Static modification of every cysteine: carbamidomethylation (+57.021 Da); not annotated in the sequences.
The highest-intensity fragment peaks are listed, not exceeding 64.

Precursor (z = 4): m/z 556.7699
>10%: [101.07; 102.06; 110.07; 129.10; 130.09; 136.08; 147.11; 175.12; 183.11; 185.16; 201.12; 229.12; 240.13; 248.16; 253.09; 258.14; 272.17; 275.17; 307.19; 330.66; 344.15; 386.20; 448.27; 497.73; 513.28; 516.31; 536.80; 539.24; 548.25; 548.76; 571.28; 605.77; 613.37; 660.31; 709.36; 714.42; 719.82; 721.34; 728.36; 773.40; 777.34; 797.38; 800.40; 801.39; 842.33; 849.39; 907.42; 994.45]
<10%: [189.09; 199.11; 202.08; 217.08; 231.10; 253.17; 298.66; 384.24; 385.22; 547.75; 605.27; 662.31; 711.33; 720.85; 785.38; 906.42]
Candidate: IRNEM[Oxidation]M[Oxidation]DTETEKTPLQQK [firm]
PTMs: oxidation on M5 and oxidation on M6 | Molecular formula: C90H154N26O35S2 | Monoisotopic mass: 2223.0511 Da | Measured neutral mass: 2223.050 Da | Order taken from the database: I1-N3, D7-E9, T10-K12, L15-Q16
Fragment matches: y1 at 147.11 | y2 at 275.17 | y4 at 516.31 | y5 at 613.37 | y5^2 at 307.19 | y6 at 714.42 | y9^2 at 536.80 | y12^2 at 709.36 | b3 at 384.24 | b4 at 513.28 | b5 at 660.31 | b5^2 at 330.66 | y1-H2O at 129.10 | y1-NH3 at 130.09 | y2-NH3 at 258.14 | y3-H2O at 385.22 | y3-NH3 at 386.20 | b2-NH3 at 253.17 | imm Q at 101.07 | imm E at 102.06

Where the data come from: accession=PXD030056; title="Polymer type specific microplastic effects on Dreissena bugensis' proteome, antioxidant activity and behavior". The sample was taken from Dreissena rostriformis bugensis. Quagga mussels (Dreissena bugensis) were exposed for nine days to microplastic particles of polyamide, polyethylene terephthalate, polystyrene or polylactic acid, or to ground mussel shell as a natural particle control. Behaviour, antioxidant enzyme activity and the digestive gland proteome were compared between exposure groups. Recorded for this sample: material: digestive gland. The peptides come from proteins digested with trypsin. Mass spectrometer used: Q Exactive HF-X.